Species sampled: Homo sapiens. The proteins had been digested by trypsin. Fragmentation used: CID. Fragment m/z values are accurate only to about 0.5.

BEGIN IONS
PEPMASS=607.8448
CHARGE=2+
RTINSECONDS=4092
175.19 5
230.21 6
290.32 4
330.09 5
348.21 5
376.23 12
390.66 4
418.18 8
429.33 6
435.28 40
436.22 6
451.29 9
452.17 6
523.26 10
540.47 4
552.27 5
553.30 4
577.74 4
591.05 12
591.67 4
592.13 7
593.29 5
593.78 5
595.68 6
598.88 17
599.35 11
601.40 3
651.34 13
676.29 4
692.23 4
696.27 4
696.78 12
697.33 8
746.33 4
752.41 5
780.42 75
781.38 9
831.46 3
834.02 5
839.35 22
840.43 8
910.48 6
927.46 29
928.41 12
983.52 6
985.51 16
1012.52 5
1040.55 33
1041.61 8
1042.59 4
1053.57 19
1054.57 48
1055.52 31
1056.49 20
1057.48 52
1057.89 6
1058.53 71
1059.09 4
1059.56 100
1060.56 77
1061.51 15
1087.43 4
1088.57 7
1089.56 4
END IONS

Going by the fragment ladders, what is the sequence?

Precursor m/z 607.8448 at 2+ works out to 1213.675 Da neutral mass.

y ions read from the C-terminal end; the starting point is water plus a proton (19.018):
y1 175.19: +156.17 = R
y3 435.28: +260.09 = a gap that fits E + M, or F + L/I, or L/I + M(+15.99), or P + Y (order open)
y(n) 839.35: +404.07 = an open gap
MH+ minus the last y ion: 375.33 = A with the terminal +304.21

b series (read from the N-terminus; start 1.007, a proton):
b1 376.23: +375.22 = A with the terminal +304.21
b2 523.26: +147.03 = F
b3 651.34: +128.08 = Q
b4 780.42: +129.08 = E
b5 927.46: +147.04 = F
b6 1040.55: +113.09 = L/I
Last b ion to whole peptide (MH+, less water): 156.12 = R

Answer: the peptide is (tmtpro)-AFQEFIR, with calculated mass 1213.678 Da. The mass differences alone cannot distinguish L from I.

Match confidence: 0.99
Interpreted peaks: 175.19 y1; 435.28 y3; 839.35 y6; 376.23 b1; 523.26 b2; 651.34 b3; 780.42 b4; 927.46 b5; 1040.55 b6; 418.18 y3-NH3; 910.48 b5-NH3; 348.21 a1; 752.41 a4; 1012.52 a6; 598.88 precursor-H2O++; 436.22 y3 M+1; 781.38 b4 M+1; 840.43 y6 M+1; 928.41 b5 M+1; 1041.61 b6 M+1